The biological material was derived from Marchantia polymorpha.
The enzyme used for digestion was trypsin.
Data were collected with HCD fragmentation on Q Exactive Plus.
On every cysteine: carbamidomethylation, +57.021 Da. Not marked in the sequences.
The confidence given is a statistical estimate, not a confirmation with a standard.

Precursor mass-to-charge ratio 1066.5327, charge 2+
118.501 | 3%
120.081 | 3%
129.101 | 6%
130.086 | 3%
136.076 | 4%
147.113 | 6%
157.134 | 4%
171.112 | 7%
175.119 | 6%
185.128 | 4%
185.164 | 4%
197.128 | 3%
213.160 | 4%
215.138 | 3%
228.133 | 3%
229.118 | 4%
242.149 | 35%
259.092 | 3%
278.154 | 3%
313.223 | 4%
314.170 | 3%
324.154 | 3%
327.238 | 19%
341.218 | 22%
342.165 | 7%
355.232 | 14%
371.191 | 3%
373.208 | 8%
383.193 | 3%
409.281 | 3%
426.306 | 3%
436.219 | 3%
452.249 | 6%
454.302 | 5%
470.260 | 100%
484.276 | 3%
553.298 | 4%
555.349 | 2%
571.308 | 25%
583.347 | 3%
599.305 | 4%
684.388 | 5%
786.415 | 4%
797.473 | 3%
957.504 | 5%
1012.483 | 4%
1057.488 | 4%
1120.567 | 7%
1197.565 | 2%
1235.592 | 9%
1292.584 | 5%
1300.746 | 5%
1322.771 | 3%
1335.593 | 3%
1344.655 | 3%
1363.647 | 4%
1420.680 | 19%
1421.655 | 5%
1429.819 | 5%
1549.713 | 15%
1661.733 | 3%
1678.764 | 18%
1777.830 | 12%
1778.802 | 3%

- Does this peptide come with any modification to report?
  No modification to report.

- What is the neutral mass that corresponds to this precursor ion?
  Subtract 1.00728 from the m/z and multiply the result by 2: 2131.051 Da.

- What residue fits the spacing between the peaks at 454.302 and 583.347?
  The gap equals 129.045 and corresponds to glutamate (E), which has a residue mass of 129.043.

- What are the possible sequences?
  IGAIVEEGQDYCIITPPEK (99%)

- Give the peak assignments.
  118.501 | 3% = ?
120.081 | 3% = ?
129.101 | 6% = y1-H2O
130.086 | 3% = y1-NH3
136.076 | 4% = immonium Y
147.113 | 6% = y1
157.134 | 4% = AI-CO internal
171.112 | 7% = b2
175.119 | 6% = ?
185.128 | 4% = AI internal
185.164 | 4% = IV-CO internal
197.128 | 3% = IT-H2O internal
213.160 | 4% = IV internal
215.138 | 3% = IT internal
228.133 | 3% = ?
229.118 | 4% = VE internal
242.149 | 35% = b3
259.092 | 3% = EE internal
278.154 | 3% = ?
313.223 | 4% = ?
314.170 | 3% = ?
324.154 | 3% = PPE internal
327.238 | 19% = a4
341.218 | 22% = GAIV internal
342.165 | 7% = ?
355.232 | 14% = b4
371.191 | 3% = ?
373.208 | 8% = y3
383.193 | 3% = ?
409.281 | 3% = ?
426.306 | 3% = a5
436.219 | 3% = ?
452.249 | 6% = y4-H2O
454.302 | 5% = b5
470.260 | 100% = y4
484.276 | 3% = ?
553.298 | 4% = y5-H2O
555.349 | 2% = a6
571.308 | 25% = y5
583.347 | 3% = b6
599.305 | 4% = ?
684.388 | 5% = y6
786.415 | 4% = ?
797.473 | 3% = y7
957.504 | 5% = y8
1012.483 | 4% = b10
1057.488 | 4% = ?
1120.567 | 7% = y9
1197.565 | 2% = ?
1235.592 | 9% = y10
1292.584 | 5% = ?
1300.746 | 5% = ?
1322.771 | 3% = ?
1335.593 | 3% = b12
1344.655 | 3% = ?
1363.647 | 4% = y11
1420.680 | 19% = y12
1421.655 | 5% = ?
1429.819 | 5% = ?
1549.713 | 15% = y13
1661.733 | 3% = y14-NH3
1678.764 | 18% = y14
1777.830 | 12% = y15
1778.802 | 3% = ?

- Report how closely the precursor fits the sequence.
  Since the calculated m/z is 1066.5326, the error works out to +0.1 ppm.